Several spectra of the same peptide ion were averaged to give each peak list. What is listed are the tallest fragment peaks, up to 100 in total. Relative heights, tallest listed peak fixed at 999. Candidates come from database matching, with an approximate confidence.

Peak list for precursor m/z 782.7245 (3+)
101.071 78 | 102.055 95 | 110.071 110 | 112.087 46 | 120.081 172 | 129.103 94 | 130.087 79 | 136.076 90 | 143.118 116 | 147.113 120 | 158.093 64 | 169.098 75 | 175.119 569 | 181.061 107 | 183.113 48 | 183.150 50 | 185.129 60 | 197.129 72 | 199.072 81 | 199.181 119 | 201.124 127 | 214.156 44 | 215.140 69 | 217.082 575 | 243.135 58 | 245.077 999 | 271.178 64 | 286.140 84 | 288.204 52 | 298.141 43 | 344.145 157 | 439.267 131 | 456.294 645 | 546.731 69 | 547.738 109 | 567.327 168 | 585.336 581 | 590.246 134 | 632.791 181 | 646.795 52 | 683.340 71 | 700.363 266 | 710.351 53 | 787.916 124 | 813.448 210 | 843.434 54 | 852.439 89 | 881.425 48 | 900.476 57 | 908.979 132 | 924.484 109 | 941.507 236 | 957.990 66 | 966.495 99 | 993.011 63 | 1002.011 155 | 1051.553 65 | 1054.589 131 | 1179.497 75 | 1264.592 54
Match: DEVADLEAAGIGIIQIDEPALR with a potassium ion in place of a proton (+37.956 Da); the site is not settled
Confidence in the match: very high
From protein: 5-methyltetrahydropteroyltriglutamate--homocysteine methyltransferase (metE, P25665)
Protein positions: 583-604
Species: Escherichia coli
Fragment matches: 101.071 [immonium Q], 102.055 [immonium E], 112.087 [immonium R-NH3], 158.093 [y1-NH3], 169.098 [internal PA], 175.119 [y1], 185.129 [internal AL], 217.082 [a2], 245.077 [b2], 271.178 [y2-NH3], 286.140 [internal VAD], 288.204 [y2], 298.141 [internal EPA], 344.145 [b3], 439.267 [y4-NH3], 456.294 [y4], 567.327 [y5-H2O], 585.336 [y5], 683.340 [y6-NH3], 700.363 [y6], 813.448 [y7], 843.434 [y16-H2O++], 852.439 [y16++], 900.476 [y17-NH3++], 908.979 [y17++], 924.484 [y8-NH3], 941.507 [y8], 957.990 [y18-NH3++], 966.495 [y18++], 993.011 [y19-H2O++], 1002.011 [y19++], 1051.553 [y20++], 1054.589 [y9], 1179.497 [b12]

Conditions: The sample derives from Escherichia coli. For these spectra the fragmentation method was HCD.